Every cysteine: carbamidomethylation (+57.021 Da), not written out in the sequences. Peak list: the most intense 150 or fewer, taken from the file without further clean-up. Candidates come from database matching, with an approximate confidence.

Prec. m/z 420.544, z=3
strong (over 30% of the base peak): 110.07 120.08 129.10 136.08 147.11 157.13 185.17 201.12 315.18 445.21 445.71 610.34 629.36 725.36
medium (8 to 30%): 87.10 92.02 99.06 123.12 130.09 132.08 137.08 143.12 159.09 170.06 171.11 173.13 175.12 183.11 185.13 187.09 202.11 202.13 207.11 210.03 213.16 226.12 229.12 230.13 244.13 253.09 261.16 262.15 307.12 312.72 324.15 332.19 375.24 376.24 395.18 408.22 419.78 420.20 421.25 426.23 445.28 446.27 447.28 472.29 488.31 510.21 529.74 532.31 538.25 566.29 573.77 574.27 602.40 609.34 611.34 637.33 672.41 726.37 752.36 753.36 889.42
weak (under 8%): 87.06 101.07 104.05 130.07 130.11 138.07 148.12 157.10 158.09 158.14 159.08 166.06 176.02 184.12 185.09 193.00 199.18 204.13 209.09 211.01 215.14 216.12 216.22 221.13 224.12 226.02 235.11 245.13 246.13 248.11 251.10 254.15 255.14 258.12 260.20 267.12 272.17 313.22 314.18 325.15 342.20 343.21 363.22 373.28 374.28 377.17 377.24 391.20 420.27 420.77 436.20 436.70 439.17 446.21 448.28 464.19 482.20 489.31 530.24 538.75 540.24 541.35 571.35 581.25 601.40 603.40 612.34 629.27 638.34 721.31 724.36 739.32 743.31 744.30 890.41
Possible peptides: {"LAWHDAGTFNK": "99%"}
Mods: none
Chemical formula: C58H82N16O16
Share of listed intensity explained: 34%
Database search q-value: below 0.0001
Taxon: Ectocarpus siliculosus
Stretches of unproven order: G7-T8
Fragment matches: 87.06 -> N immonium, 110.07 -> H immonium, 120.08 -> F immonium, 129.10 -> y1-H2O, 130.09 -> y1-NH3, 130.11 -> y1-H2O isotope, 147.11 -> y1, 148.12 -> y1 isotope, 157.13 -> a2, 158.14 -> a2 isotope, 159.09 -> W immonium, 185.13 -> b2, 244.13 -> y2-NH3, 261.16 -> y2, 391.20 -> y3-NH3, 395.18 -> AWH internal, 408.22 -> y3, 436.20 -> y8-H2O 2+, 436.70 -> y8-H2O 2+ isotope, 439.17 -> WHD internal, 445.21 -> y8 2+, 445.71 -> y8 2+ isotope, 446.21 -> y8 2+ 2nd isotope, 510.21 -> AWHD internal, 529.74 -> y9-NH3 2+, 538.25 -> y9 2+, 538.75 -> y9 2+ isotope, 566.29 -> y5, 573.77 -> y10 2+, 574.27 -> y10 2+ isotope, 637.33 -> y6, 638.34 -> y6 isotope, 752.36 -> y7, 753.36 -> y7 isotope, 889.42 -> y8, 890.41 -> y8 isotope
Looks chimeric with: LDYALSR (2+), giving 175.12 -> y1, 229.12 -> b2, 262.15 -> y2, 375.24 -> y3, 446.27 -> y4, 609.34 -> y5, 724.36 -> y6

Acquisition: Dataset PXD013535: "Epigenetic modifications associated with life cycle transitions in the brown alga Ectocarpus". The material is from Ectocarpus siliculosus. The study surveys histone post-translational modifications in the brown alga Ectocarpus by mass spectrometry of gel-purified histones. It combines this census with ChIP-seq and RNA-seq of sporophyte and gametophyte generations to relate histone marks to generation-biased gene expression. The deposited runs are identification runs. Conditions of this sample: strain: Ec32; material: histones from isolated nuclei; extract: acid-extracted histones, SDS-PAGE gel band, protease digest. Digest: trypsin. The peptide ions were fragmented by HCD; the mass spectrometer was Q Exactive HF-X.